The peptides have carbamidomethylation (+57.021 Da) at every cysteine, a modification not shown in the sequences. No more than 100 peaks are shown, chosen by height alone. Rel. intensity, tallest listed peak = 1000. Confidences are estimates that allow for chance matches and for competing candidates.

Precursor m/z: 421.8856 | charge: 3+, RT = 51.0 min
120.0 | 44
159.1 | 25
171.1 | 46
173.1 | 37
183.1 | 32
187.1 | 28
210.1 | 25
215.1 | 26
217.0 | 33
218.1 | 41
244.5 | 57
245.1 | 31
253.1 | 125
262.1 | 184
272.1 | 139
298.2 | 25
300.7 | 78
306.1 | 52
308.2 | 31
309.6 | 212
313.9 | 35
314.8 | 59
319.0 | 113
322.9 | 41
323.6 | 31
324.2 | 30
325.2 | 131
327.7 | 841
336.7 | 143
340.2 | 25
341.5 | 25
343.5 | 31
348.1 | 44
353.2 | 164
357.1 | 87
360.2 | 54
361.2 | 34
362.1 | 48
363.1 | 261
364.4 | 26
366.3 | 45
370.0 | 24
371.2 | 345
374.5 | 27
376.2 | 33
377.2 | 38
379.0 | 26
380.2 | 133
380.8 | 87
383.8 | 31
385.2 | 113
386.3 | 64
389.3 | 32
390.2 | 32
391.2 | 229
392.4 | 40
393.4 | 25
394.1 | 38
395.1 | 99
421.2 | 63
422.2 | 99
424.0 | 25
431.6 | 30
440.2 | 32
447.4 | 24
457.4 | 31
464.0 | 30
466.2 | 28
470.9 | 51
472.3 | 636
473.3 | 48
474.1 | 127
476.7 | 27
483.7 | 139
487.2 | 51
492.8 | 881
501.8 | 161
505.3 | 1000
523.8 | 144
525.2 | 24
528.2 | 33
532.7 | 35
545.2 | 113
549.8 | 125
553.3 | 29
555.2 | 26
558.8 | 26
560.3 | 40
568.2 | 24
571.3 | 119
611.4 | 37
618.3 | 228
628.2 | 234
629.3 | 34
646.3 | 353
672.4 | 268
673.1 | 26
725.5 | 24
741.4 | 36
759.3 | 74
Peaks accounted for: 218.1 is y2; 319.0 is y3; 505.3 is y4; 253.1 is y4^2+; 618.3 is y5; 309.6 is y5^2+; 501.8 is y9^2+; 262.1 is b2; 474.1 is b4; 545.2 is b5; 646.3 is b6; 759.3 is b7; 380.2 is b7^2+; 523.8 is b9^2+; 492.8 is y9-H2O^2+; 628.2 is b6-H2O; 371.2 is b7-H2O^2+; 159.1 is Imm-W; 629.3 is b6-H2O isotope
Suggested sequence: FNPDATIWTAK - 0.99
Formula: C59H86N14O17
Calculated mass: 1262.6295 Da
Error: +4.3 ppm
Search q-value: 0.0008

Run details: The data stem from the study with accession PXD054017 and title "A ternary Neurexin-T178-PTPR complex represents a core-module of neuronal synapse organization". Organisms in this study: Mus musculus and Rattus norvegicus. Experimental condition: material: brain membrane fraction; treatment: affinity purification with anti-CAC1E; method: Orbitrap Elite, CID top10. Digestion: trypsin. Fragmentation was done with CID. Low-resolution MS/MS; allow 0.5 m/z on fragment masses.